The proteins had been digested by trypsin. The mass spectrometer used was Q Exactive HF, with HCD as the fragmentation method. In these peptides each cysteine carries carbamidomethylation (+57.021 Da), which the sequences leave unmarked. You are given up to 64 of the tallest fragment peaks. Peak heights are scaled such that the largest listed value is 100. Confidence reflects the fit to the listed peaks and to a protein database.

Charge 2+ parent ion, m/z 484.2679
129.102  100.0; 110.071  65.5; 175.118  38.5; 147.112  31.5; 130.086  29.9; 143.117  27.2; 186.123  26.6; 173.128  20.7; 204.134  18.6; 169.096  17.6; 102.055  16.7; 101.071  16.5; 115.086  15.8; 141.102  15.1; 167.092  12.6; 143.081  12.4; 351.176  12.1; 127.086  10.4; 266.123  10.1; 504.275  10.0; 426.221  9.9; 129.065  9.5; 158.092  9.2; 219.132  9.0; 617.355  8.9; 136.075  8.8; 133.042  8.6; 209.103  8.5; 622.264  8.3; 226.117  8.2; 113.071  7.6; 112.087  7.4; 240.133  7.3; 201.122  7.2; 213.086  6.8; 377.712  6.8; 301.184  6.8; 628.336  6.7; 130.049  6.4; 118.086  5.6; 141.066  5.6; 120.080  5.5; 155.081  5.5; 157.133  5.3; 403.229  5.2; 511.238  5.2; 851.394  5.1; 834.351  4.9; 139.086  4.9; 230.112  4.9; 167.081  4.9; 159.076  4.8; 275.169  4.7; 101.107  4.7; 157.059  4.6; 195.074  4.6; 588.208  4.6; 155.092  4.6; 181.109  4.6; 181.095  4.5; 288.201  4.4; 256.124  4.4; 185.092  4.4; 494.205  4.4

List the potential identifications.
AAAHLTAGAGK
Estimated probability: 0.99

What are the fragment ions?
immonium K 101.107
immonium H 110.071
a2 115.086
y1-18 129.102
y1-17 130.086
b2 143.081
y1 147.112
a3 186.123
y2 204.134
TAG internal 230.112
y3 275.169
b4 351.176
y8^2+ 377.712
y5 403.229
y6 504.275
y7 617.355